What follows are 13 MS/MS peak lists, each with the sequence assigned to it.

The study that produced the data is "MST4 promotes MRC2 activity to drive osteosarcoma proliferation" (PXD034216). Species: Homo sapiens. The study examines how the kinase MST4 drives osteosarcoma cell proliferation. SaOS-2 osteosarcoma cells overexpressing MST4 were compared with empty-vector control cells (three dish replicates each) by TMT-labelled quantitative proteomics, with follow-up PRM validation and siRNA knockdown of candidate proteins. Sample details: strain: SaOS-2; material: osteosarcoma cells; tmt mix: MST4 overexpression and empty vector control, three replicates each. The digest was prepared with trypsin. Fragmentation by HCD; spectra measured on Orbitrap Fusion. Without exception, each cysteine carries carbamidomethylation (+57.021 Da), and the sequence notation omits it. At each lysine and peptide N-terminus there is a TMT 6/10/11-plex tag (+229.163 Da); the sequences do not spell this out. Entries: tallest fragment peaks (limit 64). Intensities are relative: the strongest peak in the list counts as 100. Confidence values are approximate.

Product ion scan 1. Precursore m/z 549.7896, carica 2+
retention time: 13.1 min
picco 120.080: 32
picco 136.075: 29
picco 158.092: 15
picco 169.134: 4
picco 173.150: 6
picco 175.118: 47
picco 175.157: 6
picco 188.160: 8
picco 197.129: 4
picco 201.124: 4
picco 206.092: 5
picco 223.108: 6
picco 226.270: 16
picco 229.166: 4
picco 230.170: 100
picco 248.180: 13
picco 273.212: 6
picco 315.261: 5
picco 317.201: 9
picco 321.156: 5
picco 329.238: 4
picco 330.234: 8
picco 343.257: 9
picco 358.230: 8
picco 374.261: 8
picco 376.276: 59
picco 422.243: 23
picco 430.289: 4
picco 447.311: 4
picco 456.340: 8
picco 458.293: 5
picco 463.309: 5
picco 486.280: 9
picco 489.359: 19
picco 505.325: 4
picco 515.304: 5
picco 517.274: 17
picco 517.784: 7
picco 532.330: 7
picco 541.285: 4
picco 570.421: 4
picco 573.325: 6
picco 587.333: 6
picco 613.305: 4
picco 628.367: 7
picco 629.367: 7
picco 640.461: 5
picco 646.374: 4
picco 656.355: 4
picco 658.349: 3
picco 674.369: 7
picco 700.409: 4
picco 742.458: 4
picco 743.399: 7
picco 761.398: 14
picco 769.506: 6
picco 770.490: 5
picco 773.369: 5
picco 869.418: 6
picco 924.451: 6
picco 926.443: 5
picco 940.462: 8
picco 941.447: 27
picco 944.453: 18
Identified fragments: 175.118: y1, 613.305: y5, 358.230: b1, 486.280: b2, 573.325: b3, 674.369: b4, 761.398: b5, 924.451: b6, 158.092: y1-NH3, 321.156: y2-NH3, 656.355: b4-H2O, 743.399: b5-H2O, 330.234: a1, 458.293: a2, 646.374: a4, 541.285: p-NH3^2+, 136.075: imm(Y), 230.170: whole tag
Peptide candidates:
1. QQSTSYR, 0.99
Modifications: only the fixed ones; Share of listed intensity explained: 40%; Cleavages seen: 6 of 6; Observed mass: 1097.565 Da

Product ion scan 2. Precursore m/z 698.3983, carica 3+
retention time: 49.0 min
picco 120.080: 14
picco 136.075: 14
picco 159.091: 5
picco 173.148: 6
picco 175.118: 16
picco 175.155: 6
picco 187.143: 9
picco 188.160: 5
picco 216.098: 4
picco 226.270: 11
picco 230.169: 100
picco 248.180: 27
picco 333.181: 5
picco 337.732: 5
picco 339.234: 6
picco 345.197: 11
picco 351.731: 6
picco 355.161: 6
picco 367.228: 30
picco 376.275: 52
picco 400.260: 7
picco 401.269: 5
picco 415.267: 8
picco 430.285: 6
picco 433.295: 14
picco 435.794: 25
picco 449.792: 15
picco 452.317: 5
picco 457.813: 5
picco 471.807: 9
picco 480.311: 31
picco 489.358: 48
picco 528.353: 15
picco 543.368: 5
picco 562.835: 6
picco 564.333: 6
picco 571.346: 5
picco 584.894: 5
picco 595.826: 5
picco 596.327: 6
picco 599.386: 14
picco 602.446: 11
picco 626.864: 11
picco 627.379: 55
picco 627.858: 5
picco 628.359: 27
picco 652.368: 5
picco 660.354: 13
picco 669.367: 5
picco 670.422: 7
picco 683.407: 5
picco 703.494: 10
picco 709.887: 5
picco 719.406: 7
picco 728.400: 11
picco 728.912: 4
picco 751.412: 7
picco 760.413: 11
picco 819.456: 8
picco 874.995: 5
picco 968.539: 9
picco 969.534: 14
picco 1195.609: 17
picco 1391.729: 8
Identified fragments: 175.118: y1, 1195.609: y9, 1391.729: y11, 874.995: y12^2+, 345.197: b1, 351.731: b2^2+, 400.260: b3^2+, 449.792: b4^2+, 562.835: b6^2+, 626.864: b7^2+, 683.407: b8^2+, 136.075: imm(Y), 230.169: whole tag
Peptide candidates:
1. DKPVPEQILNYYR, 0.99
Modifications: only the fixed ones; Share of listed intensity explained: 26%; Cleavages seen: 8 of 12; Observed mass: 2092.173 Da

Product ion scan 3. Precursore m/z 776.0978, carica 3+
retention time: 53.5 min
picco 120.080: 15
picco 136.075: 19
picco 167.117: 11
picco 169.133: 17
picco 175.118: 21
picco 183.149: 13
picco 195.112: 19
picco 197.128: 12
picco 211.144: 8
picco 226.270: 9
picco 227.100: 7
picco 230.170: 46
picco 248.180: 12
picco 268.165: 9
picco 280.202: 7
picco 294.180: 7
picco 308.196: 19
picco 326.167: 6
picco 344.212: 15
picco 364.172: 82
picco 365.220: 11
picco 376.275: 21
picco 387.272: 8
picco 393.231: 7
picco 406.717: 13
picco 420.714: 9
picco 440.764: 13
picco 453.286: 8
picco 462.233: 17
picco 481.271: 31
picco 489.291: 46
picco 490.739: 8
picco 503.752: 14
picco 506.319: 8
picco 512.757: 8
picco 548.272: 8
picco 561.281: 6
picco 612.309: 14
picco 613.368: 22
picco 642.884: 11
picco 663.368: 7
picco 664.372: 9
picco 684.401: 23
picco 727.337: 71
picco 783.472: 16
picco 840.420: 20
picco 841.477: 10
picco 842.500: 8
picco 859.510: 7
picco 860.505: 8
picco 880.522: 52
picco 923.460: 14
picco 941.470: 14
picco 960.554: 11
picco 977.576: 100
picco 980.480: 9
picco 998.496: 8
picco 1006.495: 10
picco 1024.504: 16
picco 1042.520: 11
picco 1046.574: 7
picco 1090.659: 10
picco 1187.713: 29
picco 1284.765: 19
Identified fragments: 175.118: y1, 387.272: y3, 613.368: y5, 684.401: y6, 783.472: y7, 880.522: y8, 440.764: y8^2+, 977.576: y9, 489.291: y9^2+, 1090.659: y10, 1187.713: y11, 1284.765: y12, 642.884: y12^2+, 344.212: b1, 481.271: b2, 612.309: b3, 727.337: b4, 364.172: b4^2+, 840.420: b5, 420.714: b5^2+, 941.470: b6, 1042.520: b7, 960.554: y9-NH3, 923.460: b6-H2O, 462.233: b6-H2O^2+, 1024.504: b7-H2O, 512.757: b7-H2O^2+, 561.281: b8-H2O^2+, 167.117: internal PP-CO, 169.133: internal PV-CO, 183.149: internal PL-CO, 195.112: internal PP, 197.128: internal PV, 211.144: internal PL, 227.100: internal PE, 268.165: internal PVA, 294.180: internal PPV, 308.196: internal PPL, 326.167: internal PEV, 365.220: internal PPVA, 230.170: whole tag
Peptide candidates:
1. NHMDITTPPLPPVAPEVLR, 0.99
Modifications: only the fixed ones; Share of listed intensity explained: 79%; Cleavages seen: 16 of 18; Observed mass: 2325.272 Da

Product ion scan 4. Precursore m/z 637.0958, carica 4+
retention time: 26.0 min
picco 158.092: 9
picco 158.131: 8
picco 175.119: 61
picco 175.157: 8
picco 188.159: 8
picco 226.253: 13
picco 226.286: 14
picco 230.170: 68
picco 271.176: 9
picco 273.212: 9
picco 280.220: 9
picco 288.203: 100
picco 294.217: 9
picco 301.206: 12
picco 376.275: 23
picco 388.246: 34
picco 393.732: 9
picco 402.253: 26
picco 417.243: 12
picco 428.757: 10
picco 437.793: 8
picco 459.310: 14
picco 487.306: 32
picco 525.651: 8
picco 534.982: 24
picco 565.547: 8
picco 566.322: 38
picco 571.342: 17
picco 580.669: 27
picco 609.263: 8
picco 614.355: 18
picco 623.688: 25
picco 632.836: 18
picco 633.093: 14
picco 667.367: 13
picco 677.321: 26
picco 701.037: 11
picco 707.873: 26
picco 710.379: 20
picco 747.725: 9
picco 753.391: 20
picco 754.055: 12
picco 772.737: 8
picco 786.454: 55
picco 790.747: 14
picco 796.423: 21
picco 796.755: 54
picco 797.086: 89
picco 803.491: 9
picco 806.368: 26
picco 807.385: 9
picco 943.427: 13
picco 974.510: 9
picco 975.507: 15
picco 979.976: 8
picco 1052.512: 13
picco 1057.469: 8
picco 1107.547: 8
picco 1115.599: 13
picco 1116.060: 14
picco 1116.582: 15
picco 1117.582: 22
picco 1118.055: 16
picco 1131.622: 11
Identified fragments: 175.119: y1, 288.203: y2, 417.243: y3, 677.321: y5, 806.368: y6, 943.427: y7, 1057.469: y8, 707.873: y9^2+, 979.976: y14^2+, 294.217: b1^2+, 803.491: b3, 402.253: b3^2+, 1131.622: b6, 566.322: b6^2+, 534.982: b8^3+, 580.669: b9^3+, 623.688: b10^3+, 667.367: b11^3+, 710.379: b12^3+, 753.391: b13^3+, 158.092: y1-NH3, 271.176: y2-NH3, 632.836: p-NH3^4+, 230.170: whole tag, 633.093: p-NH3^4+ iso1
Peptide candidates:
1. KSEVNDKNHEMEEIR, 0.99
Modifications: only the fixed ones; Share of listed intensity explained: 48%; Cleavages seen: 11 of 14; Observed mass: 2544.354 Da

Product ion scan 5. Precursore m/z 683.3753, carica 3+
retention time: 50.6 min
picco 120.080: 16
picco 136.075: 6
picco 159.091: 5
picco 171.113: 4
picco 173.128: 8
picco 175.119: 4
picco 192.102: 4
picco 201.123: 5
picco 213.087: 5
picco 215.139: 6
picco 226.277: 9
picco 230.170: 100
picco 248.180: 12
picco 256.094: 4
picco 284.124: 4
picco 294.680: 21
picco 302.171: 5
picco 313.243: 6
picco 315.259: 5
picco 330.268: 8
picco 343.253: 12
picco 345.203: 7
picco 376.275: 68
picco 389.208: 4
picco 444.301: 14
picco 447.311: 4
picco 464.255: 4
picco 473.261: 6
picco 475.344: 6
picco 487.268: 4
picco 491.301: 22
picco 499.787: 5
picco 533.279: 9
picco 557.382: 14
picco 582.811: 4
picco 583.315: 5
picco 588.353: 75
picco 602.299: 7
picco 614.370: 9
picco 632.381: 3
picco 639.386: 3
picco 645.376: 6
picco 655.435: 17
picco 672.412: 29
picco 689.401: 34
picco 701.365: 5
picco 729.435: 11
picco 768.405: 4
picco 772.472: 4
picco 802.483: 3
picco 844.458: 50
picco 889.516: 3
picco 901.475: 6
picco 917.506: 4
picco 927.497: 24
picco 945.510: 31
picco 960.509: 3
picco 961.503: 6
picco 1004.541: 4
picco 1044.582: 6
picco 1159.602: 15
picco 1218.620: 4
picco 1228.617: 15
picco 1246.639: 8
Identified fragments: 376.275: y1, 491.301: y2, 588.353: y3, 294.680: y3^2+, 689.401: y4, 345.203: y4^2+, 802.483: y5, 889.516: y6, 1004.541: y7, 343.253: b1, 444.301: b2, 557.382: b3, 672.412: b4, 729.435: b5, 844.458: b6, 945.510: b7, 1044.582: b8, 1159.602: b9, 1246.639: b10, 927.497: b7-H2O, 1228.617: b10-H2O, 315.259: a1, 917.506: a7, 173.128: internal TV-CO, 201.123: internal TV, 213.087: internal PD, 215.139: internal TL, 302.171: internal SIT, 230.170: whole tag
Peptide candidates:
1. LTLDGDTVDSITPDK, 0.99
Modifications: only the fixed ones; Share of listed intensity explained: 74%; Cleavages seen: 14 of 14; Observed mass: 2047.104 Da

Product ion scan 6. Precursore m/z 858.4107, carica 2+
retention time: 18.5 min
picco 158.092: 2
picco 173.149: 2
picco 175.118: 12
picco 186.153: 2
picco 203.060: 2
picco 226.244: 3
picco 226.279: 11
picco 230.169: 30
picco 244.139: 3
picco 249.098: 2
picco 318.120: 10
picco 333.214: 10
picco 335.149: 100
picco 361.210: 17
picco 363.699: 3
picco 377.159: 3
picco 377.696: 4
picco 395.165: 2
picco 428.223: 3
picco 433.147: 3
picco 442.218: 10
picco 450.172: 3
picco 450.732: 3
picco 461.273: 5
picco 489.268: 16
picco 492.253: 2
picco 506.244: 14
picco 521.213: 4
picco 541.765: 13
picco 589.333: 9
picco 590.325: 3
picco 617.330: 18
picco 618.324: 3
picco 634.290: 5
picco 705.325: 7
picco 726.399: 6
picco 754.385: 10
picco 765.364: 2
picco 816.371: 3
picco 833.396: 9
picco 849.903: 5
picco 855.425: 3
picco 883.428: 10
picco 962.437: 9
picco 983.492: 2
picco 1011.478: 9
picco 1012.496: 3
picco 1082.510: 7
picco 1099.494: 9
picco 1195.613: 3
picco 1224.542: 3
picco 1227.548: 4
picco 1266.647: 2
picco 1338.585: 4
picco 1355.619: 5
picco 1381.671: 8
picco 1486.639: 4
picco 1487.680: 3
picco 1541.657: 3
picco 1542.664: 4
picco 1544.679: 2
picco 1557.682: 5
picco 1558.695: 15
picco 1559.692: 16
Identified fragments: 175.118: y1, 335.149: y2, 450.172: y3, 521.213: y4, 634.290: y5, 705.325: y6, 833.396: y7, 962.437: y8, 1099.494: y9, 1227.548: y10, 1355.619: y11, 361.210: b1, 489.268: b2, 617.330: b3, 754.385: b4, 883.428: b5, 1011.478: b6, 506.244: b6^2+, 1082.510: b7, 541.765: b7^2+, 1195.613: b8, 1266.647: b9, 1381.671: b10, 158.092: y1-NH3, 318.120: y2-NH3, 433.147: y3-NH3, 816.371: y7-NH3, 1338.585: y11-NH3, 333.214: a1, 461.273: a2, 589.333: a3, 983.492: a6, 849.903: p-NH3^2+, 377.159: internal QHE-H2O, 395.165: internal QHE, 230.169: whole tag
Peptide candidates:
1. MQQHEQALADCR, 0.99
Modifications: only the fixed ones; Share of listed intensity explained: 76%; Cleavages seen: 11 of 11; Observed mass: 1714.807 Da

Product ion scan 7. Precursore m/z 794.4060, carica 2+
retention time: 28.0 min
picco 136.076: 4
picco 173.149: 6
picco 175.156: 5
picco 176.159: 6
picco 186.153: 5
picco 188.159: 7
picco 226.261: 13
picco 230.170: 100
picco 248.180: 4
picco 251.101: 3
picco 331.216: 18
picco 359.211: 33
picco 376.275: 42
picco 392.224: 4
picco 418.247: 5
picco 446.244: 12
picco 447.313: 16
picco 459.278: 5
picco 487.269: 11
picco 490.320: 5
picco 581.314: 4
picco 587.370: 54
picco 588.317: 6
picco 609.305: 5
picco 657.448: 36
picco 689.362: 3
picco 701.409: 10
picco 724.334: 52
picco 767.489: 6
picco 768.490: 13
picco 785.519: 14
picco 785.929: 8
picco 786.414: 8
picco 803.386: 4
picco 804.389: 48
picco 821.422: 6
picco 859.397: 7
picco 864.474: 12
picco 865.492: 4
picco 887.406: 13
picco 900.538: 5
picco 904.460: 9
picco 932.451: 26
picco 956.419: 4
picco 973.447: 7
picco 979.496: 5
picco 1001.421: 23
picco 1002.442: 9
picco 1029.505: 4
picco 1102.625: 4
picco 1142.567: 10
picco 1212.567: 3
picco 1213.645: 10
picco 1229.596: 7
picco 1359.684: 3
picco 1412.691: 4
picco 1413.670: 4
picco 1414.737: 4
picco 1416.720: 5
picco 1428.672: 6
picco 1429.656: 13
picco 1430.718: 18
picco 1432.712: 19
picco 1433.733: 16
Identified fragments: 376.275: y1, 490.320: y2, 587.370: y3, 701.409: y4, 864.474: y5, 979.496: y6, 1142.567: y7, 1229.596: y8, 359.211: b1, 446.244: b2, 609.305: b3, 724.334: b4, 887.406: b5, 1212.567: y8-NH3, 331.216: a1, 418.247: a2, 581.314: a3, 859.397: a5, 136.076: imm(Y), 230.170: whole tag
Peptide candidates:
1. ESYDYNPNK, 0.99
Modifications: only the fixed ones; Share of listed intensity explained: 48%; Cleavages seen: 8 of 8; Observed mass: 1586.797 Da

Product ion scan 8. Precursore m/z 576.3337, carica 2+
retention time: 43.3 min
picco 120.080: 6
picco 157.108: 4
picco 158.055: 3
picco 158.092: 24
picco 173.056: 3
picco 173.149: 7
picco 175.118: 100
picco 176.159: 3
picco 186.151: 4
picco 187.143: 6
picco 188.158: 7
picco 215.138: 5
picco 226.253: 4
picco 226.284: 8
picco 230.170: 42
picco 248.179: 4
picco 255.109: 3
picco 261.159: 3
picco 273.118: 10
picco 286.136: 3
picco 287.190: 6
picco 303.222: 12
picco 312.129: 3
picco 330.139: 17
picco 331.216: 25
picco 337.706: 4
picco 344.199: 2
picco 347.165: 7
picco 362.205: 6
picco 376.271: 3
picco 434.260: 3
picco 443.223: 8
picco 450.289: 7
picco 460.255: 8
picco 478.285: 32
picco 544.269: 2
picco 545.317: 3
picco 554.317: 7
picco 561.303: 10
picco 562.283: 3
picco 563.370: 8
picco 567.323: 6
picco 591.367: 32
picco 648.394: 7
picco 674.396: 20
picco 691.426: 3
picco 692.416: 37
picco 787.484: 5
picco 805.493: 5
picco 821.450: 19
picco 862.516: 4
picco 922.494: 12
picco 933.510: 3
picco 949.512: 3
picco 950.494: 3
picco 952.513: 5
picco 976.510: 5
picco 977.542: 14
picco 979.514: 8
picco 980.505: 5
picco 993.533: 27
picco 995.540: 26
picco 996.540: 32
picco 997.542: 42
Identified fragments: 175.118: y1, 347.165: y3, 460.255: y4, 561.303: y5, 821.450: y7, 331.216: b1, 478.285: b2, 591.367: b3, 692.416: b4, 805.493: b5, 862.516: b6, 977.542: b7, 157.108: y1-H2O, 158.092: y1-NH3, 273.118: y2-NH3, 330.139: y3-NH3, 443.223: y4-NH3, 544.269: y5-NH3, 787.484: b5-H2O, 303.222: a1, 450.289: a2, 563.370: a3, 567.323: p-H2O^2+, 173.056: internal GD, 187.143: internal IT-CO, 215.138: internal IT, 261.159: internal FI, 286.136: internal IGD, 362.205: internal FIT, 120.080: imm(F), 230.170: whole tag
Peptide candidates:
1. TFITIGDR, 0.99
Modifications: only the fixed ones; Share of listed intensity explained: 63%; Cleavages seen: 7 of 7; Observed mass: 1150.653 Da

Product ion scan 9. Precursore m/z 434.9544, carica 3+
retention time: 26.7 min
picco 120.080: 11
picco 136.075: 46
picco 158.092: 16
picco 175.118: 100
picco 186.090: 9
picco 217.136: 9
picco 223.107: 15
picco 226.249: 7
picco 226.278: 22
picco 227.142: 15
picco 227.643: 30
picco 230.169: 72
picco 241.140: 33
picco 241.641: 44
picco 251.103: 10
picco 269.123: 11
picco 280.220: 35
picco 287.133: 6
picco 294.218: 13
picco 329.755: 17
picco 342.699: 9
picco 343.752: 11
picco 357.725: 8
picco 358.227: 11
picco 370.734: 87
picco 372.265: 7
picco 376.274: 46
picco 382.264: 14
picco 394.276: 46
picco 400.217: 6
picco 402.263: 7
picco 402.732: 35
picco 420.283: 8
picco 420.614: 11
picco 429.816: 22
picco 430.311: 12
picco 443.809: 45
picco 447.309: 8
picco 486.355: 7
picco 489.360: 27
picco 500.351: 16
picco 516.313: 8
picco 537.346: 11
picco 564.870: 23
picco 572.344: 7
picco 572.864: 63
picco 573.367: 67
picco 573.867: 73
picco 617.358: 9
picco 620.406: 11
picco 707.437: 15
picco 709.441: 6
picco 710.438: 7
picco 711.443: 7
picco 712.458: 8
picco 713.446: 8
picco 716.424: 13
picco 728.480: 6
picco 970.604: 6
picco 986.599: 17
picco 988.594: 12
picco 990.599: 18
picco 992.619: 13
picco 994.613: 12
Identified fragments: 175.118: y1, 516.313: y4, 617.358: y5, 716.424: y6, 294.218: b1^2+, 343.752: b2^2+, 394.276: b3^2+, 443.809: b4^2+, 500.351: b5^2+, 564.870: b6^2+, 158.092: y1-NH3, 287.133: y2-NH3, 400.217: y3-NH3, 230.169: whole tag
Peptide candidates:
1. KVTVIER, 0.99
Modifications: only the fixed ones; Share of listed intensity explained: 28%; Cleavages seen: 6 of 6; Observed mass: 1301.841 Da

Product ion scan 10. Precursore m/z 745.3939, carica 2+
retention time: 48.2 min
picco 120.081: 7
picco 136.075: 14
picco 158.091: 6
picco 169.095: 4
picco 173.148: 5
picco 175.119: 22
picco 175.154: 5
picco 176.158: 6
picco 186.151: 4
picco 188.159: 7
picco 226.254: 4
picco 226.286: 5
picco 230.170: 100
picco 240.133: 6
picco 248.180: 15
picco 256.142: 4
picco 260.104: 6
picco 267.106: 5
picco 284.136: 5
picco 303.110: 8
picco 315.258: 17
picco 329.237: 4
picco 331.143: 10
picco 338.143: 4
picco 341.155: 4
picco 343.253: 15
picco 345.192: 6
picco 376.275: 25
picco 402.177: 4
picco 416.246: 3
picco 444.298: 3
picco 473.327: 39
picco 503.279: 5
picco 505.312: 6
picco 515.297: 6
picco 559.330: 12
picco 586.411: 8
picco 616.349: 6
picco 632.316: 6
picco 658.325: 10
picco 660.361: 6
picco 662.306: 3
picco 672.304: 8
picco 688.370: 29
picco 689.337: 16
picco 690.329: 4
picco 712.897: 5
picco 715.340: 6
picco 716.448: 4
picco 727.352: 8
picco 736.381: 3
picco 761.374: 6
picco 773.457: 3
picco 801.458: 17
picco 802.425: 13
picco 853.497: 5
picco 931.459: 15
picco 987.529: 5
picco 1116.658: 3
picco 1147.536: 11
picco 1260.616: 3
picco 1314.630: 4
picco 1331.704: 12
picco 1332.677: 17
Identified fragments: 175.119: y1, 689.337: y6, 802.425: y7, 931.459: y8, 1147.536: y10, 343.253: b1, 444.298: b2, 559.330: b3, 688.370: b4, 801.458: b5, 158.091: y1-NH3, 672.304: y6-NH3, 315.258: a1, 773.457: a5, 736.381: p-H2O^2+, 230.170: whole tag
Peptide candidates:
1. LTDEIPWGSSR, 0.99
Modifications: only the fixed ones; Share of listed intensity explained: 46%; Cleavages seen: 6 of 10; Observed mass: 1488.773 Da

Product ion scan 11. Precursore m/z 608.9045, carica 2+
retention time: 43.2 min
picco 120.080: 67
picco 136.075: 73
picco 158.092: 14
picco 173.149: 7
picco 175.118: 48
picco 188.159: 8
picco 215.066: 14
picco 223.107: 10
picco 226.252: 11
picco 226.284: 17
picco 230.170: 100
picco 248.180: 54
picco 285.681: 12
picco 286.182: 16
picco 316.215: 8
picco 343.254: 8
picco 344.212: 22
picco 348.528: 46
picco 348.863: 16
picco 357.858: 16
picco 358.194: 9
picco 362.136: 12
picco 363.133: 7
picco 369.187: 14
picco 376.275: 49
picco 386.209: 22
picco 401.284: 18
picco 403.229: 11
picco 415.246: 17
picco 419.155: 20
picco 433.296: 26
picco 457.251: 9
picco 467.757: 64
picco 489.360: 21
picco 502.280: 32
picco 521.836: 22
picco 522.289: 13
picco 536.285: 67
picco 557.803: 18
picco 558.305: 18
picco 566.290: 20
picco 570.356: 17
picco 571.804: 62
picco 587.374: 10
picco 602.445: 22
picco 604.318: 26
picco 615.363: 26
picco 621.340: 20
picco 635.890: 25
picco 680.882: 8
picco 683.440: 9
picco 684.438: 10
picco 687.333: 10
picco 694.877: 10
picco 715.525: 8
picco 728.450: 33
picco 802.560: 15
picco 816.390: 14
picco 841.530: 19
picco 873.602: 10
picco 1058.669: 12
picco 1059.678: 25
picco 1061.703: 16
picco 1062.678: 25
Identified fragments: 376.275: y1, 489.360: y2, 602.445: y3, 715.525: y4, 802.560: y5, 873.602: y6, 344.212: b1, 415.246: b2, 502.280: b3, 615.363: b4, 728.450: b5, 841.530: b6, 316.215: a1, 587.374: a4, 230.170: whole tag
Peptide candidates:
1. NASILLK, 0.99
Modifications: only the fixed ones; Share of listed intensity explained: 26%; Cleavages seen: 6 of 6; Observed mass: 1215.794 Da

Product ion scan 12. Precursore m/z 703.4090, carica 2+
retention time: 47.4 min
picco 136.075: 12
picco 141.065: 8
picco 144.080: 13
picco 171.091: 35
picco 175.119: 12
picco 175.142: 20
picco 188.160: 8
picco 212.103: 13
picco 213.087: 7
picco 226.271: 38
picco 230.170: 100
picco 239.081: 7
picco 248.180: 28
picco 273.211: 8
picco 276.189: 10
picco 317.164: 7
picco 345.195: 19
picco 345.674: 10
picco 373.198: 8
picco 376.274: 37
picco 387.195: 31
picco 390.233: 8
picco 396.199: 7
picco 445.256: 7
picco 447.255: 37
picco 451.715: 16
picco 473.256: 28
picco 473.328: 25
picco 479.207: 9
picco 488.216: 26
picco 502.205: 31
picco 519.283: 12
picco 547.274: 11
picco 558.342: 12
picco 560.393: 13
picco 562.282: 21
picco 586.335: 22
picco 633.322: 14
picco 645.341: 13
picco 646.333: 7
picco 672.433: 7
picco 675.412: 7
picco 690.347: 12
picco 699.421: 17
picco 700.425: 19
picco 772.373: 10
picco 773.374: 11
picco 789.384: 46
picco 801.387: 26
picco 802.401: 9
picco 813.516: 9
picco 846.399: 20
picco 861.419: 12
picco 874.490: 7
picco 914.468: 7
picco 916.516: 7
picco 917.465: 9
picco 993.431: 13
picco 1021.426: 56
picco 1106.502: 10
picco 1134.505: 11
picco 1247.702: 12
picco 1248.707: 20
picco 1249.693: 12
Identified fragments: 376.274: y1, 560.393: y3, 675.412: y4, 547.274: b3, 917.465: b7, 390.233: a2, 519.283: a3, 230.170: whole tag
Peptide candidates:
1. MGEIADAIK, 0.90
Modifications: only the fixed ones; Share of listed intensity explained: 18%; Cleavages seen: 5 of 8; Observed mass: 1404.803 Da

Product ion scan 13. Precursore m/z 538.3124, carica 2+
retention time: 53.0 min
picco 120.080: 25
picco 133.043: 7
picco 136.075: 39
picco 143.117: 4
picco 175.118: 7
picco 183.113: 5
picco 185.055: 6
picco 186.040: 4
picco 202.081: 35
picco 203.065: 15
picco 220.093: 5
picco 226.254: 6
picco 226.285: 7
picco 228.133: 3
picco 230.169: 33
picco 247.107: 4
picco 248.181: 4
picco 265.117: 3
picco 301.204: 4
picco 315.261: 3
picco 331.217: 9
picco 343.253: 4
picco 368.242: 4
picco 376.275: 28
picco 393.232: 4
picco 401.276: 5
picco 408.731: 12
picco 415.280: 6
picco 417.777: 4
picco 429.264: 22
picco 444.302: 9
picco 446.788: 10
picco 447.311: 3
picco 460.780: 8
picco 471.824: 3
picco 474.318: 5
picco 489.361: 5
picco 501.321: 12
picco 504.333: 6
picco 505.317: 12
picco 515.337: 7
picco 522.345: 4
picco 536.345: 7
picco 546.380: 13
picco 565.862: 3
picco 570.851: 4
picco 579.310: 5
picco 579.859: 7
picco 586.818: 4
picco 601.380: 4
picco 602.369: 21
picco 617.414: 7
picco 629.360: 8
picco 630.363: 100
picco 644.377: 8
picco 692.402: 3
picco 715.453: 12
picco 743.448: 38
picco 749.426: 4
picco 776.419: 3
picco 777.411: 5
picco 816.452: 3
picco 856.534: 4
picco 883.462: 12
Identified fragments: 220.093: y2, 331.217: b1, 444.302: b2, 501.321: b3, 630.363: b4, 743.448: b5, 856.534: b6, 202.081: y2-H2O, 203.065: y2-NH3, 602.369: a4, 715.453: a5, 230.169: whole tag
Peptide candidates:
1. TLGELLNS, 0.95
Modifications: only the fixed ones; Share of listed intensity explained: 43%; Cleavages seen: 6 of 7; Observed mass: 1074.610 Da